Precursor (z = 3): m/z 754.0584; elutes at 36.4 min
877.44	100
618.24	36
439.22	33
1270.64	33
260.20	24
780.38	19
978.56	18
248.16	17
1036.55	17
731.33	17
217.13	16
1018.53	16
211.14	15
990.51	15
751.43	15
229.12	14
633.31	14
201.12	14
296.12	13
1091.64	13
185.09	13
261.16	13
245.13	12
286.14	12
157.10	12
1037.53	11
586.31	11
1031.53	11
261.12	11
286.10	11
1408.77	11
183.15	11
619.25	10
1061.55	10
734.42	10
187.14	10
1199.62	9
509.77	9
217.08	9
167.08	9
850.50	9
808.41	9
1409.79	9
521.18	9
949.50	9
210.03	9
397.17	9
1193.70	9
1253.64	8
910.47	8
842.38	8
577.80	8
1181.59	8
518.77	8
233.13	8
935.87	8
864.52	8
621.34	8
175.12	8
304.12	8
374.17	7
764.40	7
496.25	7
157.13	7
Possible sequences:
1. IDGVVHITNSYALPFEEDIK, 99%
Mods: none; Formula: C103H158N24O33; Explained intensity: 59%; Bonds covered: 12 of 19; Order not shown by the fragments: I1-D2, V4-H6, T8-N9, E16-D18, I19-K20
Explained peaks: y7 at 877.44 | int PFEED at 618.24 | y7++ at 439.22 | b12 at 1270.64 | y2 at 260.20 | y6 at 780.38 | b10 at 1036.55 | int PFEEDI at 731.33 | int PF-CO at 217.13 | b10-H2O at 1018.53 | int LP at 211.14 | y8 at 990.51 | b2 at 229.12 | y5 at 633.31 | a2 at 201.12 | int PF at 245.13 | b3 at 286.14 | int GV at 157.10 | int LP-CO at 183.15 | y9 at 1061.55 | b7 at 734.42 | b11 at 1199.62 | b10-H2O++ at 509.77 | b9 at 949.50 | b12-NH3 at 1253.64 | b11-H2O at 1181.59 | b10++ at 518.77 | b6 at 621.34 | int PFE at 374.17

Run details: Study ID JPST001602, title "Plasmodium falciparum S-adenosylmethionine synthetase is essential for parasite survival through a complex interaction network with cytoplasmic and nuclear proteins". Experimental condition: organism: Plasmodium falciparum; strain: NF54; extract: streptavidin pull-down of biotinylated proteins; method: nanoLC-MS/MS Orbitrap Exploris 480 DDA positive mode. Proteolysis was carried out with trypsin. Fragmentation = HCD.